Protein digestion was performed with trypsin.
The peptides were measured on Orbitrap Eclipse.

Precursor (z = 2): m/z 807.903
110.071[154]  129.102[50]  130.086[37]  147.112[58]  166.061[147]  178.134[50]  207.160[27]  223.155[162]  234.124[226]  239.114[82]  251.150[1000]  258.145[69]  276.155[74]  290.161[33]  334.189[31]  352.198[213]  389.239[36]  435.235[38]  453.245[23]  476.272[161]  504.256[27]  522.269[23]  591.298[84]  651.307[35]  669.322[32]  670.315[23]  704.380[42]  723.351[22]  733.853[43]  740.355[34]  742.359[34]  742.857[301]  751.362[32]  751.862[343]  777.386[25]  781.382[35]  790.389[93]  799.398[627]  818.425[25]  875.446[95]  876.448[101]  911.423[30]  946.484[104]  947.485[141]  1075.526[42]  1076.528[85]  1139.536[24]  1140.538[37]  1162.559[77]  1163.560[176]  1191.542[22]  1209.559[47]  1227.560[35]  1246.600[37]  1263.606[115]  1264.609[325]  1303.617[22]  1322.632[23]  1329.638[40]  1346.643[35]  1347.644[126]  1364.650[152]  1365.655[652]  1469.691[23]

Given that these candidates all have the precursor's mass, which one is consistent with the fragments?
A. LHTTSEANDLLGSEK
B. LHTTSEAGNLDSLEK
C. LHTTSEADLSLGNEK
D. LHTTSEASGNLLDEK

B, sequence LHTTSEAGNLDSLEK.

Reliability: 0.99
Assigned peaks: immonium H 110.07, y1-H2O 129.10, y1-NH3 130.09, y1 147.11, a2 223.16, int(HT) 239.11, b2 251.15, y2-H2O 258.15, y2 276.16, b3-H2O 334.19, b3 352.20, y3 389.24, b4-H2O 435.24, b4 453.25, y4 476.27, b5-H2O 522.27, y5 591.30, b6-H2O 651.31, b6 669.32, y6 704.38, b7 740.36, y14-H2O²⁺ 742.36, y14²⁺ 751.36, y7 818.43, y8 875.45, y8 13C 876.45, b9 911.42, y9 946.48, y10 1075.53, b11 1139.54, y11 1162.56, y12 1263.61, b13-NH3 1322.63, y13-H2O 1346.64, y13 1364.65